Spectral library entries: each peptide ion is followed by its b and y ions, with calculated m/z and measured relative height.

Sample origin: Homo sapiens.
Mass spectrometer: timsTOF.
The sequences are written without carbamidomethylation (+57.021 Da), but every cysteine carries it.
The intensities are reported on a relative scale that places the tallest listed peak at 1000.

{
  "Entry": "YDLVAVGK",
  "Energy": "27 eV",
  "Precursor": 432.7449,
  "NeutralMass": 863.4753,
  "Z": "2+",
  "peaks": [[204.1343,318,"y2"],[279.0975,1000,"b2"],[303.2027,236,"y3"],[374.2398,393,"y4"],[392.1816,459,"b3"],[473.3082,918,"y5"],[491.2500,148,"b4"],[562.2872,141,"b5"],[586.3923,805,"y6"],[701.4192,336,"y7"],[718.3770,192,"b7"]]
}

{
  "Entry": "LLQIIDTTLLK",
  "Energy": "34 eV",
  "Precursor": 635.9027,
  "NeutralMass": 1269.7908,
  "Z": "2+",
  "peaks": [[227.1754,497,"b2"],[355.2340,431,"b3"],[468.3181,477,"b4"],[474.3286,508,"y4"],[575.3763,1000,"y5"],[690.4033,251,"y6"],[803.4873,600,"y7"],[898.5244,308,"b8"],[916.5714,744,"y8"],[1044.6299,333,"y9"],[1157.7140,369,"y10"]]
}

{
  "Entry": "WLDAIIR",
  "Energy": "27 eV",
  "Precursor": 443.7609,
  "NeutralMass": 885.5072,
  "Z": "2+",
  "peaks": [[288.2030,290,"y2"],[401.2871,234,"y3"],[472.3242,337,"y4"],[486.2347,157,"b4"],[587.3511,1000,"y5"],[700.4352,544,"y6"]]
}

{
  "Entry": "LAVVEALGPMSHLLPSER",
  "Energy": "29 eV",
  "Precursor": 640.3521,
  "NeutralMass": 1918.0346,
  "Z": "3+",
  "peaks": [[284.1969,665,"b3"],[304.1616,307,"y2"],[383.2653,220,"b4"],[488.2463,546,"y4"],[512.3079,642,"b5"],[583.3450,583,"b6"],[583.8030,537,"y10^2"],[601.3304,197,"y5"],[612.3137,500,"y11^2"],[659.8630,725,"b13^2"],[668.8557,1000,"y12^2"],[704.3743,463,"y13^2"],[753.4505,133,"b8"],[768.8956,771,"y14^2"],[818.4298,674,"y15^2"],[850.5033,161,"b9"],[851.4734,385,"y7"],[867.9640,335,"y16^2"],[903.4825,440,"y17^2"],[938.5054,422,"y8"],[1068.5758,284,"b11"],[1166.5986,431,"y10"],[1223.6201,427,"y11"]]
}